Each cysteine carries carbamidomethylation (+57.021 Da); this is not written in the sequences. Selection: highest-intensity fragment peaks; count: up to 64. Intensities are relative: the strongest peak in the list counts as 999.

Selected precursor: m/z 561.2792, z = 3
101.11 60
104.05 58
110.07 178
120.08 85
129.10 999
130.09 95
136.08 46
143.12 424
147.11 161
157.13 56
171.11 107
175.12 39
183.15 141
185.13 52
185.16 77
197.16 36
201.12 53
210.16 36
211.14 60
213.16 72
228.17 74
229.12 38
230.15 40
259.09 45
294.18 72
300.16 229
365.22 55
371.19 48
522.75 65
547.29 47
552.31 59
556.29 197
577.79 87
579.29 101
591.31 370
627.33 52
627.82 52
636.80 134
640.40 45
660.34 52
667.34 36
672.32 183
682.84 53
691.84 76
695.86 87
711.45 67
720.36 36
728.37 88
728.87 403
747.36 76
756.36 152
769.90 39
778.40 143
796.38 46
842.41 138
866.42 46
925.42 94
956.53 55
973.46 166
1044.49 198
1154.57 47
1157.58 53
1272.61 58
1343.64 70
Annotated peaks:
175.12 → y1
552.31 → y4
667.34 → y5
796.38 → y6
925.42 → y7
1154.57 → y9
577.79 → y9++
627.33 → y10++
691.84 → y11++
756.36 → y12++
171.11 → b2
300.16 → b3
682.84 → y11-H2O++
747.36 → y12-H2O++
143.12 → a2
101.11 → imm(K)
136.08 → imm(Y)
Likeliest peptide: GLEEVTKEEDTYLR
Match probability: 0.35
Next best: GIEEVTKEEDTYLR 0.30; GIEEVTKEEDTYIR 0.30
The I/L forms fit the peaks equally well.
Likely co-fragmented peptide: KVLADLAMNHPEAFK (3+, m/z 561.97): y1 147.11, b2 228.17, y2 294.18, y3 365.22, y5 591.31, b6 640.40, y6 728.37, y7 842.41, b9 956.53, y8 973.46, y9 1044.49, y10 1157.58, y11 1272.61, y12 1343.64

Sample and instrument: Enzyme used for proteolysis: trypsin. Mass spectrometer: Orbitrap Exploris 480. Fragmentation method: HCD.